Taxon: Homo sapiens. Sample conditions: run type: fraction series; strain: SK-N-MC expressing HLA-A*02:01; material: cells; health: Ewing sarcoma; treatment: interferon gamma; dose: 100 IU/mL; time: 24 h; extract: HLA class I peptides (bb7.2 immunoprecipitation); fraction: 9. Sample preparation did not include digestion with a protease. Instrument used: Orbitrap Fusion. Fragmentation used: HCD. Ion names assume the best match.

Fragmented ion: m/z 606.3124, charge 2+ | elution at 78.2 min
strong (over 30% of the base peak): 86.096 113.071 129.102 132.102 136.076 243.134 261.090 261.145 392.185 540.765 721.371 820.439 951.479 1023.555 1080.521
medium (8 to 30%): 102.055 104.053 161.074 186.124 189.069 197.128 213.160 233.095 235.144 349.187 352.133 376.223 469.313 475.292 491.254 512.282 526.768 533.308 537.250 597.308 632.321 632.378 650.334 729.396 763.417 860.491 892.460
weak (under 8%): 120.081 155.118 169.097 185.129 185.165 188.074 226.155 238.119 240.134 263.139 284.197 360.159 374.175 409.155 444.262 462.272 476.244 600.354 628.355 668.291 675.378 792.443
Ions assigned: {"immonium L/I": 86.10, "immonium E": 102.06, "immonium M": 104.05, "y1": 132.10, "immonium Y": 136.08, "a2": 161.07, "int(IA)": 185.13, "int(GK)": 186.12, "b2": 189.07, "int(ME-CO)": 233.10, "y2-H2O": 243.13, "int(ME)": 261.09, "y2": 261.15, "int(IAV)": 284.20, "int(YGK)": 349.19, "b3": 352.13, "int(VME)": 360.16, "y3-H2O": 374.18, "y3": 392.19, "b4": 409.16, "int(YGKI)": 462.27, "b9²⁺": 476.24, "y4": 491.25, "y9²⁺": 512.28, "b5": 537.25, "b10²⁺": 540.77, "parent-H2O²⁺": 597.31, "b6-H2O": 632.32, "b6": 650.33, "y6": 675.38, "b7": 721.37, "a8": 792.44, "b8": 820.44, "y8": 860.49, "b9": 951.48, "y9": 1023.56, "b10": 1080.52}
Proposed sequence: GMYGKIAVMEL
Conf.: very strong
Alternatives: n/a
PTMs: none; Theoretical neutral mass: 1210.6090 Da; Error: +1.0 ppm; Matched intensity: 75%; From protein: DNA damage-binding protein 1 (DDB1, Q16531); Protein positions: 56-66; Protein's organism: Homo sapiens; Neutral mass: 1210.610 Da